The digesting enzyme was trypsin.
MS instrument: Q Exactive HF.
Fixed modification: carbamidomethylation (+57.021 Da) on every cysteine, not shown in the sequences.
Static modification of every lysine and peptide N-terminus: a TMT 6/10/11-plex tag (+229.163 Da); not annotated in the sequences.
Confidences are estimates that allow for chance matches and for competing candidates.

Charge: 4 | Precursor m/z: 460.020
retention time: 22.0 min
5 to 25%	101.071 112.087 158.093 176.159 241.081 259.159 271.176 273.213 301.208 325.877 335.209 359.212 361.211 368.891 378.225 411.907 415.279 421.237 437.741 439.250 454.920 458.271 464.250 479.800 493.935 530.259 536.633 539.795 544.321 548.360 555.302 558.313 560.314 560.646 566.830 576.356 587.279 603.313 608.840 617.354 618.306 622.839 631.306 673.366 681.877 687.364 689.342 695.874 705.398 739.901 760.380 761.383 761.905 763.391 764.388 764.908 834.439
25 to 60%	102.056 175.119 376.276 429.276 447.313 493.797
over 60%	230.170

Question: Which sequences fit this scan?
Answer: MRKEEEEAK
Conf.: near certain

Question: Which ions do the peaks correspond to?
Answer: 230.17 = whole tag, 376.28 = y1, 447.31 = y2, 102.06 = Imm-E, 429.28 = b3-NH3^2, 493.80 = b4-NH3^2, 576.36 = y3, 558.31 = b5-NH3^2, 622.84 = b6-NH3^2, 705.40 = y4, 335.21 = b4^3, 695.87 = b7^2, 112.09 = Imm-R-NH3, 259.16 = b2^2, 361.21 = b1, 464.25 = b7^3, 378.23 = b5^3, 687.36 = b7-NH3^2, 421.24 = b6^3, 566.83 = b5^2, 834.44 = y5

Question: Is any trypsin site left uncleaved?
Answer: 2 (after R2 and K3).

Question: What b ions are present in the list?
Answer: b1, b2, b4, b5, b6 and b7.

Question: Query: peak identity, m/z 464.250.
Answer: m/z 464.250 is b7^3: the first 7 residues (MRKEEEE), charge 3+.